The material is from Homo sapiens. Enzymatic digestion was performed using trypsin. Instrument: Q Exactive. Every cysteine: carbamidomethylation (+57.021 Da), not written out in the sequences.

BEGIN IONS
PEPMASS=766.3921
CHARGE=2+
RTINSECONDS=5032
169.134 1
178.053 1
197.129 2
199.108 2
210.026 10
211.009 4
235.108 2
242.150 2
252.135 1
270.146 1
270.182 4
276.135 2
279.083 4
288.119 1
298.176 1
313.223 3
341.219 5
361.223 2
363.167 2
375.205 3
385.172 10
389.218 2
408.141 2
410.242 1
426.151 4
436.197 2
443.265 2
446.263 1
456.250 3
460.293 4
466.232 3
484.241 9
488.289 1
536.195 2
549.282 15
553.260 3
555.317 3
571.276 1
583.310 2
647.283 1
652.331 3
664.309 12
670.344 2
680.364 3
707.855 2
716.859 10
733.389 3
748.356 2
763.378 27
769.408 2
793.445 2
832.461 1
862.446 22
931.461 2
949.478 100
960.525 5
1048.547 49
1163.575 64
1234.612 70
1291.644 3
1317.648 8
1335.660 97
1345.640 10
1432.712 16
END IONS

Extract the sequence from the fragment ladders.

Precursor: m/z 766.3921; charge: 2+; neutral mass: 1530.770 Da.

Stepping through the y ions from the C-terminus, beginning from water plus a proton (19.018):
y ion 436.197: +417.179 = a gap of unknown composition
y ion 549.282: +113.085 = L/I
y ion 664.309: +115.027 = D
y ion 763.378: +99.069 = V
y ion 862.446: +99.068 = V
y ion 949.478: +87.032 = S
y ion 1048.547: +99.069 = V
y ion 1163.575: +115.028 = a gap consistent with D
y ion 1234.612: +71.037 = A
y ion 1335.660: +101.048 = T
y ion 1432.712: +97.052 = P
The last y ion falls 99.06 short of MH+, which corresponds to V

b-ion series, N-terminus onward, starting at 1.007 (a proton):
b2 197.129: +196.122 = a gap that may be P + V (this step gives no order)
b3 298.176: +101.047 = T
b ion 484.241: +186.065 = a gap that may be W, or A + D, or E + G (this step gives no order)
b ion 583.310: +99.069 = V
b ion 670.344: +87.034 = S
b ion 769.408: +99.064 = V

Reading, N- to C-terminus: VPTA(115.028 Da)VSVVDL(417.179 Da) (unresolved stretches are given as masses). I and L are not distinguished.

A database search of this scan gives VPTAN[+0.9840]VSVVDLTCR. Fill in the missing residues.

N[+0.9840] weighs 115.027, for the gap of 115.028.
TC[+57.0215]R weighs 417.179, for the gap of 417.179.
Total: 1530.771 Da calculated, 1530.770 Da from the precursor.

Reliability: 0.99
Peak labels:
- y8, 949.48
- y12, 1335.66
- y11, 1234.61
- y10, 1163.58
- y9, 1048.55
- y6, 763.38
- y7, 862.45
- y13, 1432.71
- y4, 549.28
- y5, 664.31
- internal PTAN[+0.9840], 385.17
- y13++, 716.86
- b5, 484.24
- y12-H2O, 1317.65
- a3, 270.18
- b7-H2O, 652.33
- a6, 555.32
- b5-H2O, 466.23
- b7, 670.34
- y8-H2O, 931.46
- b6, 583.31
- b8, 769.41
- y13-H2O++, 707.86
- b2, 197.13
- y3, 436.20
- internal PT, 199.11
- b3, 298.18
- internal PTA-H2O, 252.14
- y5-NH3, 647.28
- internal PTA, 270.15
- internal PTAN[+0.9840]VS, 571.28
- a2, 169.13
- internal TAN[+0.9840], 288.12